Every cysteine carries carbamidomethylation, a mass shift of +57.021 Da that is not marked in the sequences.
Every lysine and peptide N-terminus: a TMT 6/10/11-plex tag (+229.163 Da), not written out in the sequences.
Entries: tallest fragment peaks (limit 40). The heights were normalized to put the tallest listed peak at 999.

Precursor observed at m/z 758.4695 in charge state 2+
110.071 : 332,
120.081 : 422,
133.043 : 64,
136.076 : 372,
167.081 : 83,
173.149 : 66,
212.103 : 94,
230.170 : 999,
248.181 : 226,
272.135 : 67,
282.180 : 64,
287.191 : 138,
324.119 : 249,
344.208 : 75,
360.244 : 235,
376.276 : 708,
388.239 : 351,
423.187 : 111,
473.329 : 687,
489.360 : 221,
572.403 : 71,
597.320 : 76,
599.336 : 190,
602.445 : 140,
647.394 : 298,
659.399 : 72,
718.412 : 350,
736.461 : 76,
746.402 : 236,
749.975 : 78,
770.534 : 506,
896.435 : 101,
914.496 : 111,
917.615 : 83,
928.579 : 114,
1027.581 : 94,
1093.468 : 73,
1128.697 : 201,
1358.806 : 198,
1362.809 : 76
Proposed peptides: {"GTPNFPALLK": "99%"}
PTMs: only the fixed ones
Error: +1.2 ppm
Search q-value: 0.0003
Source protein: Tripeptidyl-peptidase 1 (TPP1, O14773)
Position in protein: 549-558
Order not fixed by the main ion series: P3-N4, P6-A7
Assigned peaks: tag ion at 230.170 | y1 at 376.276 | y5 at 770.534 | immonium F at 120.081 | b2 at 388.239 | a5 at 718.412 | b5 at 746.402 | a2 at 360.244 | y2 at 489.360 | y8 at 1128.697 | b4 at 599.336 | y3 at 602.445 | b1 at 287.191 | b7 at 914.496 | b8 at 1027.581 | int PN at 212.103 | int PAL at 282.180

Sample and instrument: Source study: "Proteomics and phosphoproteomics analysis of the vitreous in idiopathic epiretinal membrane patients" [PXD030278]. The sample was prepared from Homo sapiens. Sample conditions: material: vitreous humor. The protein sample was treated with trypsin for digestion. The peptide ions were fragmented by HCD; the mass spectrometer was Orbitrap Exploris 480.